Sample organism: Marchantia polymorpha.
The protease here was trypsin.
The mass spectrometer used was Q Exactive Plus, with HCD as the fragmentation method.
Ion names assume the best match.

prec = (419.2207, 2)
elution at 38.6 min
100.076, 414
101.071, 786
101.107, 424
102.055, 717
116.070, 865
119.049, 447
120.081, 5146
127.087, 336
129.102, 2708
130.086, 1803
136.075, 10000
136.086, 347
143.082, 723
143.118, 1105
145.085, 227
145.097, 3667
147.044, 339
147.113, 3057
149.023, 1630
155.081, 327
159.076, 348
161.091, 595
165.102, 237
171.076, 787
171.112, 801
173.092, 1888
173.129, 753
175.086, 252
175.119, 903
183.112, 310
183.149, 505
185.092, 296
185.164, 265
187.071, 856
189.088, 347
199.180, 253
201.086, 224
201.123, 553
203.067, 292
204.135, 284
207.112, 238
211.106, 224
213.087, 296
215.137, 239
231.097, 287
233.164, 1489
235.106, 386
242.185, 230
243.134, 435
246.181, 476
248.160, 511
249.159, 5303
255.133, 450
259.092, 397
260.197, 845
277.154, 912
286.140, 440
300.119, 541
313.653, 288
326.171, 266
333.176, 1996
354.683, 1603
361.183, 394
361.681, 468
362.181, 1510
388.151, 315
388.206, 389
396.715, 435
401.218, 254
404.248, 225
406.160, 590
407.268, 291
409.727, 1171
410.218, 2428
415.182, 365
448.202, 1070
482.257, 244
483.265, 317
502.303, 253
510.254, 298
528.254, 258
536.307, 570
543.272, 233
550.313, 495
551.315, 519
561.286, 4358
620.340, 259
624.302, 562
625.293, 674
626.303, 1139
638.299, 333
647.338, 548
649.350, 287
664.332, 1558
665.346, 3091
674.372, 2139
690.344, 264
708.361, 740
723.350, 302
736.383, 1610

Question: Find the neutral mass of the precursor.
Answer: By the relation M = (m/z − 1.00728) × 2, M is 836.427 Da.

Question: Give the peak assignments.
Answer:
147.113 → y1
260.197 → y2
407.268 → y3
536.307 → y4
665.346 → y5
333.176 → y5^2
736.383 → y6
173.092 → b2
129.102 → y1-H2O
130.086 → y1-NH3
242.185 → y2-H2O
647.338 → y5-H2O
155.081 → b2-H2O
145.097 → a2
410.218 → precursor-H2O^2
388.151 → internal EEF-H2O
406.160 → internal EEF
101.107 → imm(K)
102.055 → imm(E)
120.081 → imm(F)

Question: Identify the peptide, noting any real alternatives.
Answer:
1) TAEEFLK 99%

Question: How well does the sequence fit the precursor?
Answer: Theoretical m/z = 419.2213, thus error = -1.4 ppm.

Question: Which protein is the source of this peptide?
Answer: SDE2-like domain-containing protein (Mp_4g02850, A0AAF6B5N1), residues 151 to 157 (shared; other genes: 1).

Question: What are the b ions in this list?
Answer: b2.

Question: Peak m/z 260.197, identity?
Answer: It is y2 at m/z 260.197: the last 2 residues (LK), charge 1+.